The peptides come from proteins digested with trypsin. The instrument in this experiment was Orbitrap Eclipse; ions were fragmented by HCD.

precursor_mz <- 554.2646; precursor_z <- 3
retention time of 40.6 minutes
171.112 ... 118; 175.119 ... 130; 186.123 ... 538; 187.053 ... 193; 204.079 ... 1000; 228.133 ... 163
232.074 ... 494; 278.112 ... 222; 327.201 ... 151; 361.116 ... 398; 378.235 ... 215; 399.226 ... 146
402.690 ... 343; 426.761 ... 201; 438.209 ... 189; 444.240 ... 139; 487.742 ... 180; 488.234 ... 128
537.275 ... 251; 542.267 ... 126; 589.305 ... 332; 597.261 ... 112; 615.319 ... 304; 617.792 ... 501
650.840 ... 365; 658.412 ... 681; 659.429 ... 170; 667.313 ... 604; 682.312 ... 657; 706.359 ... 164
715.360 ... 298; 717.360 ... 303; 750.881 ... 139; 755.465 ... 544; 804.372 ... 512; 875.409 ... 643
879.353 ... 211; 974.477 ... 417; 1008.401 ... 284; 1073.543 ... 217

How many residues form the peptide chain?
Residues: 16.

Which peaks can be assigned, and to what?
171.112 internal-VA, 175.119 y1, 204.079 a2, 228.133 internal-AGV, 232.074 b2, 327.201 internal-AGVV, 361.116 b3, 402.690 y7++, 438.209 y8++, 487.742 y9++, 537.275 y10++, 615.319 y12++, 650.840 y13++, 667.313 y6, 706.359 y14-H2O++, 715.360 y14++, 750.881 y15++, 804.372 y7, 875.409 y8, 974.477 y9, 1073.543 y10

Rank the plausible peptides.
C[Carbamidomethyl]AEAGVVVAHGTYGNR (99%)